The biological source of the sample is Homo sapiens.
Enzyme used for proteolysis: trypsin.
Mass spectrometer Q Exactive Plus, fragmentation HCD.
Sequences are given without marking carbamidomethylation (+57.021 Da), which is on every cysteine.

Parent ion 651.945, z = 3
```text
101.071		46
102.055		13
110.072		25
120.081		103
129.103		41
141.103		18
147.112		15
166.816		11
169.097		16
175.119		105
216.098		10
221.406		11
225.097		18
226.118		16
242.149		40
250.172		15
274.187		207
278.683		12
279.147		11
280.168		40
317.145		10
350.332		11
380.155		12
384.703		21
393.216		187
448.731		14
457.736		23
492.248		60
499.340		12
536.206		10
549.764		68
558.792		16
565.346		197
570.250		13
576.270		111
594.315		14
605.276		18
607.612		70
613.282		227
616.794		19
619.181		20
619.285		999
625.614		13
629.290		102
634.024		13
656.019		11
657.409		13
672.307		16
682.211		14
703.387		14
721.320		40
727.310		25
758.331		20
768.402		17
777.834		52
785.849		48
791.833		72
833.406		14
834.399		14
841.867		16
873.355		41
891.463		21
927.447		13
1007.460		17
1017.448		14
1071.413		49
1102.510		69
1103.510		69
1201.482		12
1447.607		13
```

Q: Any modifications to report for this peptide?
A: Yes - phosphorylation on S8.

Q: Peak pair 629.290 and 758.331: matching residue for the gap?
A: With a residue mass of 129.043, glutamate (E) matches the gap of 129.041.

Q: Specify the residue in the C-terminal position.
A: R = arginine.

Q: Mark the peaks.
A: a1 (102.06) | y1 (175.12) | y2 (274.19) | y4(2+) (280.17) | y6-NH3(2+) (384.70) | y6(2+) (393.22) | y7-H2O(2+) (448.73) | y7(2+) (457.74) | y8-H3PO4(2+) (492.25) | y9-H3PO4(2+) (549.76) | p-H3PO4(3+) (619.29) | b5 (629.29) | b12-H3PO4(2+) (727.31) | b6 (758.33) | y6-NH3 (768.40) | y13-H3PO4(2+) (785.85) | b13-H3PO4(2+) (791.83) | b7 (873.36) | b9-H3PO4 (1071.41)

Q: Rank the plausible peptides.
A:
- EREVDEDS[Phospho]EPEREVR | 99%

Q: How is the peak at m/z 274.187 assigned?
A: At m/z 274.187 the ion is y2, which denotes the last 2 residues (VR), charge 1+.

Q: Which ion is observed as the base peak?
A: That's p-H3PO4(3+) at m/z 619.285, in other words the whole peptide after loss of phosphoric acid.

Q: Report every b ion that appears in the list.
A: b5, b6 and b7.